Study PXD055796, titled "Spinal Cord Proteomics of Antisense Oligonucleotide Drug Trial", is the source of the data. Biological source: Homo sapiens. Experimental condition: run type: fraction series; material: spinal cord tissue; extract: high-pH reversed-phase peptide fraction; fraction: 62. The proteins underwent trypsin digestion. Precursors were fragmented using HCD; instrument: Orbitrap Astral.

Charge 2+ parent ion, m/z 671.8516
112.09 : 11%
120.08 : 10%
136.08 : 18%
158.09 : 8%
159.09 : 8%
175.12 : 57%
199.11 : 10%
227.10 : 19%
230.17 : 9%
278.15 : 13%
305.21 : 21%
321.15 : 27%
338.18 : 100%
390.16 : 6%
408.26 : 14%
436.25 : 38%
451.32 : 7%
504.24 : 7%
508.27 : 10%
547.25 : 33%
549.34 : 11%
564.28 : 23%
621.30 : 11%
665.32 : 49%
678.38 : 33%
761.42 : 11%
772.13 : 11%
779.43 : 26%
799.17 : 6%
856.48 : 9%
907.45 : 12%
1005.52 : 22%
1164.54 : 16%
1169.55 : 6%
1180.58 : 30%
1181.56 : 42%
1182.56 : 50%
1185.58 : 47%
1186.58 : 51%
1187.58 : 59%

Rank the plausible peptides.
1. [TMTpro]-MLETPEYR | 99%

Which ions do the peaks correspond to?
112.09,imm R-NH3
136.08,imm Y
158.09,y1-NH3+
175.12,y1+
199.11,internal TP
227.10,internal PE
305.21,whole tag
321.15,y2-NH3+
338.18,y2+
390.16,internal PEY
408.26,a1+
436.25,b1+
547.25,y4-NH3+
549.34,b2+
564.28,y4+
665.32,y5+
678.38,b3+
761.42,b4-H2O+
779.43,b4+
907.45,y7+
1005.52,b6+

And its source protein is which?
CYFIP-related Rac1 interactor A (CYRIA, Q9H0Q0), residues 233 to 240 (other genes whose proteins hold it: 1).

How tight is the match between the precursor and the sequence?
The m/z calculates to 671.8534, so the error is -2.7 ppm.